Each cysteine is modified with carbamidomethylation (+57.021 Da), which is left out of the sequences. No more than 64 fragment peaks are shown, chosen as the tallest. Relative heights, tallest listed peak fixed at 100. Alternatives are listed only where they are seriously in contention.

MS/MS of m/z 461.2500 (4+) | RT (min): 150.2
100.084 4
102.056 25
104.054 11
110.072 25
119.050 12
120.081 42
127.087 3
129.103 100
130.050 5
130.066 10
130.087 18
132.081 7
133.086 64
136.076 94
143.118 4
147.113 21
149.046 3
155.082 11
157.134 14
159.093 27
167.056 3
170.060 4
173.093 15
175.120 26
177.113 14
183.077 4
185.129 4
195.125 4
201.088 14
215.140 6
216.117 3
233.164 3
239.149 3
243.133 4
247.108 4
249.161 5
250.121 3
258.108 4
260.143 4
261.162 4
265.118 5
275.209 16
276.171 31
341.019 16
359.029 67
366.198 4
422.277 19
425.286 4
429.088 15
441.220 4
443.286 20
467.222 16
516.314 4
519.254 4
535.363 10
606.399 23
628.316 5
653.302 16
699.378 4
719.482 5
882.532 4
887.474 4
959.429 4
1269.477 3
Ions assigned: y1-H2O (129.103), imm. Y (136.076), imm. F (120.081), imm. E (102.056), y5 (606.399), y1 (147.113), y3 (422.277), y1-NH3 (130.087), y2 (275.209), imm. M (104.054), y4 (535.363), y6 (719.482), b2 (260.143)
Possible sequences:
1. MKQ(deam)ELEAEYLAIFKK	55%
2. MKQELEAEYLAIFKK selected as M+1	45%
Precursor neutral mass: 1840.971 Da

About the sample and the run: Organism(s): Homo sapiens. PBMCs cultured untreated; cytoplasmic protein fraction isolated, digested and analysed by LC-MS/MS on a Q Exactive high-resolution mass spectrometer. Sample conditions: material: peripheral blood mononuclear cells; treatment: untreated control; extract: cytoplasmic proteins; method: LC-MS/MS, Q Exactive. Digestion enzyme: trypsin. Fragmentation by HCD.